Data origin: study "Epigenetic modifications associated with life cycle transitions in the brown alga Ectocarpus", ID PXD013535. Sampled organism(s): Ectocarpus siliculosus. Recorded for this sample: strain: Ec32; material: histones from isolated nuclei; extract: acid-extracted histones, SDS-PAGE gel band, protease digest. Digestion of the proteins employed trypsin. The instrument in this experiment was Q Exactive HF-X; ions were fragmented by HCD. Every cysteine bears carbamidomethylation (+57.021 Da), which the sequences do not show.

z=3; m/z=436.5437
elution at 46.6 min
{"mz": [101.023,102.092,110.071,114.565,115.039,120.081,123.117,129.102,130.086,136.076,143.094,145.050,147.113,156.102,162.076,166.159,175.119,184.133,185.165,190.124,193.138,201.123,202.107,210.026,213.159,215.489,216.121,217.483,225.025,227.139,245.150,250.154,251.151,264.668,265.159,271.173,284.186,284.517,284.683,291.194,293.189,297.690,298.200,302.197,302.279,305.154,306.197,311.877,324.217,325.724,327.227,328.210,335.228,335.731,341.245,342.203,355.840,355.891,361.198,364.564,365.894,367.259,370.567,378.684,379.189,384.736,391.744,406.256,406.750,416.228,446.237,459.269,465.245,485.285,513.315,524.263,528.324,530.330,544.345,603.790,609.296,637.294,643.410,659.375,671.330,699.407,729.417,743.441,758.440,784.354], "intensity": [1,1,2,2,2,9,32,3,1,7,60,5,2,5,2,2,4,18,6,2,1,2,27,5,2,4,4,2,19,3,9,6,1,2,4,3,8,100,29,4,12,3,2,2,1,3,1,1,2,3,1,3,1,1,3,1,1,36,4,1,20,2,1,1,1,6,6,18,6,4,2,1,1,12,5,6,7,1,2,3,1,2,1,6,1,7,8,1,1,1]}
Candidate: TSREYFYWR
Reliability: probable, 90%
Mods: none
Calculated mass: 1306.6095 Da
Mass error: -0.2 ppm
Bonds covered: 5 of 8
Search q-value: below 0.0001
Source protein: Acetyl-CoA carboxylase, partial (ACC, D7FZG6)
Position in protein: 951-959
Protein's organism: Ectocarpus siliculosus
Precursor neutral mass: 1306.609 Da
Order taken from the database: S2-Y5
Identified fragments:
m/z 120.081: immonium F
m/z 136.076: immonium Y
m/z 175.119: y1
m/z 361.198: y2
m/z 524.263: y3
m/z 603.790: y8++
m/z 609.296: a5
m/z 637.294: b5
m/z 671.330: y4
m/z 784.354: b6